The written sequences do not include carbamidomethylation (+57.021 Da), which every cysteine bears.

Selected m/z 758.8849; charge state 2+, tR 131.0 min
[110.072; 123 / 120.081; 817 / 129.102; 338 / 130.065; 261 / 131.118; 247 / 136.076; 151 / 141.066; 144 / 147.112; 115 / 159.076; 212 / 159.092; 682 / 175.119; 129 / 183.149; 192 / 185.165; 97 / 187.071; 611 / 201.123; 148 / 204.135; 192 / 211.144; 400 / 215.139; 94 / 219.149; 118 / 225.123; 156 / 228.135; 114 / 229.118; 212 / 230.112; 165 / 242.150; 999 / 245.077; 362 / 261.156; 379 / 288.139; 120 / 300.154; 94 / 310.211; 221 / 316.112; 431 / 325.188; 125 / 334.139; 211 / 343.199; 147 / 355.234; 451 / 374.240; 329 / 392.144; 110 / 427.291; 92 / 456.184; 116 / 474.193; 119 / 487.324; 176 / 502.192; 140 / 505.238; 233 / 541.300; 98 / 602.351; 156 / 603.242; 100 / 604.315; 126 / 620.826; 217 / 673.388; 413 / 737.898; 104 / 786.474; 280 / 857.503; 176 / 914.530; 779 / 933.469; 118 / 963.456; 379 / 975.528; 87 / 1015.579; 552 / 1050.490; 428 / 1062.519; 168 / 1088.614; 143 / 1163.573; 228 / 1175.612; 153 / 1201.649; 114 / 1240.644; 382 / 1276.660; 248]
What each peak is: y1 +K = 147.112 | y2 +G = 204.135 | y3 +G = 261.156 | y4 +L = 374.240 | y5 +I = 487.324 | y6 +D = 602.351 | y7 +A = 673.388 | y8 +I = 786.474 | y9 +A = 857.503 | y10 +G = 914.530 | y11 +T = 1015.579 | y12 +W = 1201.649 | b2 +AD = 187.071 | b3 +E = 316.112 | b4 +W = 502.192 | b5 +T = 603.242 | y1-H2O = 129.102 | a2 = 159.076 | internal LGG = 228.135 | internal TGA = 230.112 | internal GAI = 242.150 | internal IAD = 300.154 | internal TGAI = 343.199 | Imm-W = 159.092
Peptide candidates:
- ADEWTGAIADILGGK (confidence 99%)
Precursor mass error: -1.1 ppm | Explained intensity: 48% | Backbone bonds with an ion: 13 of 14 | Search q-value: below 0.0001 | Measured neutral mass: 1515.755 Da | Residues the ladder does not order: A1-D2

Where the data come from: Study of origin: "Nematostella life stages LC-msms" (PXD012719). The sample is from Nematostella vectensis. The enzyme used for digestion was trypsin. Setup: Q Exactive, HCD.